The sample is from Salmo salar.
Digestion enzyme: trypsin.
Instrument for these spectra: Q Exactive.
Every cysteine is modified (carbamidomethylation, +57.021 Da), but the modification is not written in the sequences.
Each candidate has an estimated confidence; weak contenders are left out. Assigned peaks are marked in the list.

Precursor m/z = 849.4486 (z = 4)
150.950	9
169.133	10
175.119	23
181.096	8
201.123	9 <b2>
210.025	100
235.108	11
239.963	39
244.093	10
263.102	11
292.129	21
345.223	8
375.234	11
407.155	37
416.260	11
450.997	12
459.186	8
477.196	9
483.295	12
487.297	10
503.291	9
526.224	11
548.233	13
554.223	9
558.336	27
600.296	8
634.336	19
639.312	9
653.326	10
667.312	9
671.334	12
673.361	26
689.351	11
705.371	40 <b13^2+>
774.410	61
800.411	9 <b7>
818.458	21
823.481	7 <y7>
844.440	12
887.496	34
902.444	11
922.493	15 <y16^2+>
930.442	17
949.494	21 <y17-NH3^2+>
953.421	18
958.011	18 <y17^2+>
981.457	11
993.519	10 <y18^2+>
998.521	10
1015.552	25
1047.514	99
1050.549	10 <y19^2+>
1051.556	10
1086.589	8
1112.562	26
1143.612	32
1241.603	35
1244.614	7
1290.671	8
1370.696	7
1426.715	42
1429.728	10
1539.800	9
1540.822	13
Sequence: SLK[Carbamyl]EELGIEGPVNAAFVCAGHHIVHIIQGQK
Confidence: very low, 30%
Alternatives: [Carbamyl]-SLKEELGIEGPVNAAFVCAGHHIVHIIQGQK (very low, 10%)